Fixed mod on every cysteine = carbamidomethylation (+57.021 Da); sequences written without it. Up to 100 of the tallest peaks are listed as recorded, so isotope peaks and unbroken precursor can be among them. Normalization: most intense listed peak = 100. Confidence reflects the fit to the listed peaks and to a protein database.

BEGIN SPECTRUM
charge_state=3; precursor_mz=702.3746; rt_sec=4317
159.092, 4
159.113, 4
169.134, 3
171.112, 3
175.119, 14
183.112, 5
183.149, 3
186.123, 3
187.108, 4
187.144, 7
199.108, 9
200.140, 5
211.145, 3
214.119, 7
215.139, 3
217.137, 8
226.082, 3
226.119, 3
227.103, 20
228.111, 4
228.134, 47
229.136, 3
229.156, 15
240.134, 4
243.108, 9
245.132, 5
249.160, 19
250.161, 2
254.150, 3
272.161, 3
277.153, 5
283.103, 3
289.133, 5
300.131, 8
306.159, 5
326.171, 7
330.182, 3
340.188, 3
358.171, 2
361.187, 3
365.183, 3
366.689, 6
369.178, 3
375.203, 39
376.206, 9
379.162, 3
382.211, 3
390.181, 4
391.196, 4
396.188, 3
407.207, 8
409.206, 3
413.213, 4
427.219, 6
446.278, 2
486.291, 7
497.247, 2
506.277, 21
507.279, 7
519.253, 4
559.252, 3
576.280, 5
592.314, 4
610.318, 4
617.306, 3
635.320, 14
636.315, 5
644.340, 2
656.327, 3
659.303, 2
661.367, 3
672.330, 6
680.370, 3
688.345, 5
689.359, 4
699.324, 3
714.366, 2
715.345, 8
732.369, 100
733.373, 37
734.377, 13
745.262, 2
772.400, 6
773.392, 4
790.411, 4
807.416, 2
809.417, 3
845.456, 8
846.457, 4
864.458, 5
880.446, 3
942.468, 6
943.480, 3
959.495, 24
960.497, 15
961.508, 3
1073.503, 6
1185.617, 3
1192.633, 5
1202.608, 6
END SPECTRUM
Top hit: YINQGITLGSVNLPEVTMR [confident]
Modified residues: none
Monoisotopic mass: 2104.0987 Da
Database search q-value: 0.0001
Protein: 2-oxoglutarate reductase (MMYC01_200719, A0A175WFT1)
Location: 371-389
Species: Madurella mycetomatis
Neutral mass: 2104.102 Da
Residues the ladder does not order: Y1-I2, G9-V11
What each peak is: 175.119 y1, 306.159 y2, 407.207 y3, 506.277 y4, 635.320 y5, 732.369 y6, 366.689 y6(2+), 845.456 y7, 959.495 y8, 1202.608 y11, 277.153 b2, 391.196 b3, 519.253 b4, 576.280 b5, 689.359 b6, 790.411 b7, 289.133 y2-17, 390.181 y3-17, 245.132 y4-17(2+), 617.306 y5-18, 714.366 y6-18, 715.345 y6-17, 358.171 y6-17(2+), 942.468 y8-17, 559.252 b5-17, 672.330 b6-17, 772.400 b7-18, 773.392 b7-17, 249.160 a2, 661.367 a6, 159.113 internal SV-28, 171.112 internal GI, 183.149 internal LP-28, 186.123 internal VN-28, 187.108 internal SV, 187.144 internal IT-28, 199.108 internal PE-28, 200.140 internal IN-28, 211.145 internal LP, 214.119 internal VN, 215.139 internal IT, 227.103 internal PE, 228.134 internal IN, 243.108 internal NQ, 254.150 internal GIT-18, 272.161 internal GIT, 300.131 internal NQG, 326.171 internal PEV, 340.188 internal LPE, 413.213 internal INQG, 427.219 internal PEVT, 229.136 internal IN isotope, 250.161 a2 isotope, 507.279 y4 isotope, 733.373 y6 isotope, 734.377 y6 2nd isotope, 846.457 y7 isotope, 943.480 y8-17 isotope, 960.497 y8 isotope, 961.508 y8 2nd isotope

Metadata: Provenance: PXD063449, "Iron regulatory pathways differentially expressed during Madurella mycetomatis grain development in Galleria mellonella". The sample comes from Madurella mycetomatis. Conditions of this sample: strain: MM55; material: mycelia; treatment: iron limitation; time: 7 days; medium: iron-deplete yeast nitrogen base with glucose and glutamine, pH 6.5; extract: SDS lysate, FASP tryptic digest. The proteins were cleaved with trypsin. The peptide ions were fragmented by HCD; the mass spectrometer was Q Exactive.